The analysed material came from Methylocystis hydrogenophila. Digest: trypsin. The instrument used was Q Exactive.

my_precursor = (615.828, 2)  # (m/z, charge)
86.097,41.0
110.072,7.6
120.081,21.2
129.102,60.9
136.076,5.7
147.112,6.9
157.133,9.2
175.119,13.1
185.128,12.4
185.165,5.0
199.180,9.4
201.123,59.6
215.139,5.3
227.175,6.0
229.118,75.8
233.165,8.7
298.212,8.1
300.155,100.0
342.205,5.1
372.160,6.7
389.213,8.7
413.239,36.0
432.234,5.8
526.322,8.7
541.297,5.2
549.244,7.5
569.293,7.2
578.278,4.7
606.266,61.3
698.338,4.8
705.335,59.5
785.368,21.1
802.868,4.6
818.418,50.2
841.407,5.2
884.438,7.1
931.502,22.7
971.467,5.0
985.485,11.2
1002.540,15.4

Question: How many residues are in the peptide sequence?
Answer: Peptide length = 11 residues.

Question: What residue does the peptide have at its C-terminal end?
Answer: K, lysine.

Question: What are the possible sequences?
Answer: DLALLVGC[Carbamidomethyl]NQK (prob. 99%)

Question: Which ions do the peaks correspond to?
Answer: y1 (147.11), y3 (389.21), y4 (549.24), y5 (606.27), y6 (705.34), y7 (818.42), y8 (931.50), y9 (1002.54), b2 (229.12), b3 (300.16), b4 (413.24), b5 (526.32), y1-18 (129.10), a2 (201.12), int. LA-28 (157.13), int. LA (185.13), int. LL-28 (199.18), int. LL (227.18), int. LAL (298.21), immonium L/I (86.10)

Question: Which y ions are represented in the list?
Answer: y1, y3, y4, y5, y6, y7, y8 and y9.

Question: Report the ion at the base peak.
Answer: Identity of m/z 300.155: b3 - the first 3 residues (DLA), charge 1+.

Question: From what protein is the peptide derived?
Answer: Isocitrate dehydrogenase [NADP] (F7D13_02530, A0ABX6EDQ9, Methylocystis rosea), residues 373 to 383 (shared; other genes: 1).